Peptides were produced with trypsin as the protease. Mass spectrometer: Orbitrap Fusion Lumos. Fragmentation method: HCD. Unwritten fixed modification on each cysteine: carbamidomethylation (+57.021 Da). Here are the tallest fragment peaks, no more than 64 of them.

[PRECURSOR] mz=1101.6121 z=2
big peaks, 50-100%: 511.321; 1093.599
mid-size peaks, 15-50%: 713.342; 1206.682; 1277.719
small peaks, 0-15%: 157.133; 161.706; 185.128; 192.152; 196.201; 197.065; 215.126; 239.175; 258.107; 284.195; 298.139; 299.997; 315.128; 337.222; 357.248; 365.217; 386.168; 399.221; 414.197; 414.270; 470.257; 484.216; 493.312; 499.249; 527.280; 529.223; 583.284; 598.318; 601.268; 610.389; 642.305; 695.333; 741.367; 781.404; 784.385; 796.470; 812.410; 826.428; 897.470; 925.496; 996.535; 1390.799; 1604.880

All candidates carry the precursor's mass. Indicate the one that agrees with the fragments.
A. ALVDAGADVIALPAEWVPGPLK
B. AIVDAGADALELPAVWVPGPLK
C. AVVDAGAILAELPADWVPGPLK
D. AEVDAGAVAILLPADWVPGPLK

Option A, ALVDAGADVIALPAEWVPGPLK.

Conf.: very high, 99%
Fragment ions:
m/z 157.133: a2
m/z 185.128: b2
m/z 284.195: b3
m/z 298.139: PAE internal
m/z 315.128: DAGA internal
m/z 357.248: y3
m/z 365.217: PGPL internal
m/z 399.221: b4
m/z 414.270: y4
m/z 470.257: b5
m/z 484.216: PAEW internal
m/z 511.321: y5
m/z 527.280: b6
m/z 583.284: PAEWV internal
m/z 598.318: b7
m/z 610.389: y6
m/z 695.333: b8-H2O
m/z 713.342: b8
m/z 796.470: y7
m/z 812.410: b9
m/z 925.496: b10
m/z 996.535: b11
m/z 1093.599: y10
m/z 1390.799: y13
m/z 1604.880: y15